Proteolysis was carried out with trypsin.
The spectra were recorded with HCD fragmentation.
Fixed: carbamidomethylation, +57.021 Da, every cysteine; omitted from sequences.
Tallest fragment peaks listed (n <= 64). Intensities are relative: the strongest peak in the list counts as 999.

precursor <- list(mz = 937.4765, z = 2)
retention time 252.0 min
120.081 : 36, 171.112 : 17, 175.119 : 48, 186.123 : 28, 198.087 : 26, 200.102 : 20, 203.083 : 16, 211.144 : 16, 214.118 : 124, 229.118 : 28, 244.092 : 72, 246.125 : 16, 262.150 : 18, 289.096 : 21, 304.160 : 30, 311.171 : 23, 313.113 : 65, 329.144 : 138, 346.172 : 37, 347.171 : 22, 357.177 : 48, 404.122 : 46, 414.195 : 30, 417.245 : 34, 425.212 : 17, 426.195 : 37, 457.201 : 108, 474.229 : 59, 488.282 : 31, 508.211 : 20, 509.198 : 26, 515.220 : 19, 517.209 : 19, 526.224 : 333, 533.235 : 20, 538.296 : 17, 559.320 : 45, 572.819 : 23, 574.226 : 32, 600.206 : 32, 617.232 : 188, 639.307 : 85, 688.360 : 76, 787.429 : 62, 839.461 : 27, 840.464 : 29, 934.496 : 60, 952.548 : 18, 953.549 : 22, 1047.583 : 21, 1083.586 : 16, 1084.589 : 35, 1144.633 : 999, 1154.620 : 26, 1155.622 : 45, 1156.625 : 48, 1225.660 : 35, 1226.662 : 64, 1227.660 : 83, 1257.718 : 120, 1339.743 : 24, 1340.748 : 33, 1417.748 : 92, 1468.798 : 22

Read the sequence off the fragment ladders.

The precursor at m/z 937.4765 with charge 2+ has a neutral mass of 1872.938 Da.

From the C-terminus, the y series, with water plus one proton (19.018) as its origin:
y1 175.119: +156.101 = R
y2 304.160: +129.041 = E
y3 417.245: +113.085 = L/I
y4 488.282: +71.037 = A
y5 559.320: +71.038 = A
y6 688.360: +129.040 = E
y7 787.429: +99.069 = V
y8 934.496: +147.067 = F
y9 1047.583: +113.087 = L/I
y10 1144.633: +97.050 = P
y11 1257.718: +113.085 = L/I
y12 1417.748: +160.030 = C(+57.02)
Last y ion to whole peptide (MH+): 456.20 = a stretch of undetermined residues

b series, read from the N-terminus, beginning at a proton (1.007):
b2 214.118: +213.111 = a gap that may be G + R, or N + V (this step gives no order)
b3 329.144: +115.026 = D
b4 457.201: +128.057 = Q
b5 617.232: +160.031 = C(+57.02)

Result: [gap 213.111]DQCLPLFVEAALER, incomplete where a mass is shown. L = Leu or Ile.

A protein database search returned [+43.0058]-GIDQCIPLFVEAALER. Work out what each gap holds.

213.111 Da is [+43.0058]-GI, whose residues add up to 213.111.
Whole peptide: calculated 1872.940 Da, measured 1872.938.

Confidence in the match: 99%
Peak assignments:
120.081: immonium F
175.119: y(1)
186.123: a(2)
211.144: int. IP
214.118: b(2)
229.118: int. ID
244.092: int. DQ
289.096: int. QC
304.160: y(2)
329.144: b(3)
357.177: int. IDQ
404.122: int. DQC
417.245: y(3)
457.201: b(4)
488.282: y(4)
517.209: int. IDQC
559.320: y(5)
572.819: y(10)^2
600.206: b(5)-NH3
617.232: b(5)
688.360: y(6)
787.429: y(7)
934.496: y(8)
1047.583: y(9)
1144.633: y(10)
1257.718: y(11)
1417.748: y(12)